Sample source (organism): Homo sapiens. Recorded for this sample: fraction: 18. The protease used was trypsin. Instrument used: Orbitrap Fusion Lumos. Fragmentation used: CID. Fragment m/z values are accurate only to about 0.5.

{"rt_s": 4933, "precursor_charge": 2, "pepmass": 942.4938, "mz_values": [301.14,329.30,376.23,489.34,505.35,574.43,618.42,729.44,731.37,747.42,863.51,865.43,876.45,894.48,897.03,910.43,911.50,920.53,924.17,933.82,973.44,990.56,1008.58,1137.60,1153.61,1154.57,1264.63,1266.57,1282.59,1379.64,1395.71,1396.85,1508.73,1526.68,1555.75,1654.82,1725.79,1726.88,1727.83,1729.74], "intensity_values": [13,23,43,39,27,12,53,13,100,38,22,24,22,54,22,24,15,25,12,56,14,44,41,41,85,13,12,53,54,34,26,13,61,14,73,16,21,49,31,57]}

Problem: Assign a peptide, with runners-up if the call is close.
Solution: {"(+229.16)-VC(+57.02)LEYNEELEK(+229.16)": "almost certain, 99%"}

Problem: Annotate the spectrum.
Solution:
a1: 301.14
b1: 329.30
y1: 376.23
b2: 489.34
y2: 505.35
a3: 574.43
y3: 618.42
y4-H2O: 729.44
b4: 731.37
y4: 747.42
y5 or b5-H2O: 876.45
b5: 894.48
prec-H2O²⁺: 933.82
y6-NH3: 973.44
y6: 990.56
b6: 1008.58
b7: 1137.60
y7: 1153.61
y7 13C: 1154.57
y8-H2O: 1264.63
b8: 1266.57
y8: 1282.59
b9: 1379.64
y9: 1395.71
y9 13C: 1396.85
b10: 1508.73
y10: 1555.75

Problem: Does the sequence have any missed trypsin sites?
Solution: No.

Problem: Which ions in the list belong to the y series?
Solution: y1, y2, y3, y4, y6, y7, y8, y9 and y10.

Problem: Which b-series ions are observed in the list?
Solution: b1, b2, b4, b5, b6, b7, b8, b9 and b10.

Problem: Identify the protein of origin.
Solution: Cyclin-dependent kinase 2-interacting protein (CINP, Q9BW66), residues 80 to 90.